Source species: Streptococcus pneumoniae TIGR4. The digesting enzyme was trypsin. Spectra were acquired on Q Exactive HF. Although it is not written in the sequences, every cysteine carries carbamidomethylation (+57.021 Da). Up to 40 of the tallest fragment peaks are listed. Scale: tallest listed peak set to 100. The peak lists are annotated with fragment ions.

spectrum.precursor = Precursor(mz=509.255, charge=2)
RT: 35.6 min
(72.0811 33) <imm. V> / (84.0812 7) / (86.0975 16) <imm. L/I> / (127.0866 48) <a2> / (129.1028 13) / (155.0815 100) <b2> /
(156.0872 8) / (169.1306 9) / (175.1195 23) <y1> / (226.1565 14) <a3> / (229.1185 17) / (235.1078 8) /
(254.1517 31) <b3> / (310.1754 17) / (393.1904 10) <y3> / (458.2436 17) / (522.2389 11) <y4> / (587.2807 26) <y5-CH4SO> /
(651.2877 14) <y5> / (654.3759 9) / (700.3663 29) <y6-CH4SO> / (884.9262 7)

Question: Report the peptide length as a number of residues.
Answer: 9 amino acid residues.

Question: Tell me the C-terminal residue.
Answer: The residue is arginine (R).

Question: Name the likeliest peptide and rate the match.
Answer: {"GPVLEEAM(+15.99)R": "99%"}

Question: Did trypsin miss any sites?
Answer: Zero.

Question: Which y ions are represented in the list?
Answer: y1, y3, y4 and y5.

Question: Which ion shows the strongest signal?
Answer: The annotation at m/z 155.0815 is b2, which stands for the first 2 residues (GP), charge 1+.

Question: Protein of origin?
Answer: alanine transaminase (SP_1994, A0A0H2URS4), residues 19 to 27.